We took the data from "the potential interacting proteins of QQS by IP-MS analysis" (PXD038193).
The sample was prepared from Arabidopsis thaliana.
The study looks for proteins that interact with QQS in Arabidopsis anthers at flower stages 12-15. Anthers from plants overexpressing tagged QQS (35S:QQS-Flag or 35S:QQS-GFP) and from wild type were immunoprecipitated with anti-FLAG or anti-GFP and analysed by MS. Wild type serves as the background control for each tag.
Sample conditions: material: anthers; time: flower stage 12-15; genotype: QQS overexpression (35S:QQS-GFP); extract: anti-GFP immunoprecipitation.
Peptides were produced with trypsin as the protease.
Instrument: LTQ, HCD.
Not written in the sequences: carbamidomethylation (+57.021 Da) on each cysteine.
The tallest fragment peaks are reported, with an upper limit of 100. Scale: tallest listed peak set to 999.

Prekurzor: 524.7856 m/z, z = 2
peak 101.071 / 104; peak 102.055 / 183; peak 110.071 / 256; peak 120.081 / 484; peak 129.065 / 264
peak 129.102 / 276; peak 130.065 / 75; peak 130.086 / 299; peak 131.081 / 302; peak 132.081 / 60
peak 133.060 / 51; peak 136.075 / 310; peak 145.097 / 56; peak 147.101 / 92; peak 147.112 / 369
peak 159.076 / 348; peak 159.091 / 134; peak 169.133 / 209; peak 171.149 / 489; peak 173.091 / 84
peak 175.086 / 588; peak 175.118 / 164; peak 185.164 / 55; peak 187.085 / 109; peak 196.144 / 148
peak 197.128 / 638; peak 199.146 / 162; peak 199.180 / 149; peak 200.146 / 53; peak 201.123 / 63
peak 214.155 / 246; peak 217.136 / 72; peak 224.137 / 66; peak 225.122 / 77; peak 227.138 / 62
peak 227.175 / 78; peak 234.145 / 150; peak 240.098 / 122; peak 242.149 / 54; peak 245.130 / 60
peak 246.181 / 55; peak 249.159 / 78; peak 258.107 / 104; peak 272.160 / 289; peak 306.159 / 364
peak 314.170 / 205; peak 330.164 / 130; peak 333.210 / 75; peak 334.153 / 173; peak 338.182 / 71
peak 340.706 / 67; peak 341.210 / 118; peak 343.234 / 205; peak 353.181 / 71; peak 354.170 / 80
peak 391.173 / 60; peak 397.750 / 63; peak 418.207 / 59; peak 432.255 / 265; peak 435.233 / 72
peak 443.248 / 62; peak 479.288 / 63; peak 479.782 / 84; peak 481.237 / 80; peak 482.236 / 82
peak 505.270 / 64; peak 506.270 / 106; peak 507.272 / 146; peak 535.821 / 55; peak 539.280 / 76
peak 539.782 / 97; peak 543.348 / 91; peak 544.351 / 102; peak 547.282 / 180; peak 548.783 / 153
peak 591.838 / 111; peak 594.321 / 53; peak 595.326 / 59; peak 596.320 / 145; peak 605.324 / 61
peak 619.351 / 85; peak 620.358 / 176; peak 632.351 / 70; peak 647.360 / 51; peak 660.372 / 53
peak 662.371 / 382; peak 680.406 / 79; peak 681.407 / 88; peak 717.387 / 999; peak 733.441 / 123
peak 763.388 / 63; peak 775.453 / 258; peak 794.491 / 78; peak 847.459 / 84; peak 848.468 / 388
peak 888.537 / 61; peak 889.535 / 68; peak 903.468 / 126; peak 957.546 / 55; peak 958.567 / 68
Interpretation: TALMLALCR
Assignment confidence: 90%
Modified residues: only the fixed ones
Chemical formula: C44H81N13O12S2
Calculated monoisotopic mass: 1047.5569 Da
Matched intensity: 3%
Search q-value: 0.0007
Neutral mass: 1047.557 Da
Order taken from the database: T1-A2, L5-C8
Ion assignments: 145.097 -> a2, 173.091 -> b2, 175.118 -> y1, 632.351 -> y5, 763.388 -> y6
Likely co-fragmented peptide: SALLSELVSK/2 at m/z 523.81, with 147.112 -> y1, 159.076 -> b2, 234.145 -> y2, 272.160 -> b3, 333.210 -> y3, 662.371 -> y6, 775.453 -> y7, 888.537 -> y8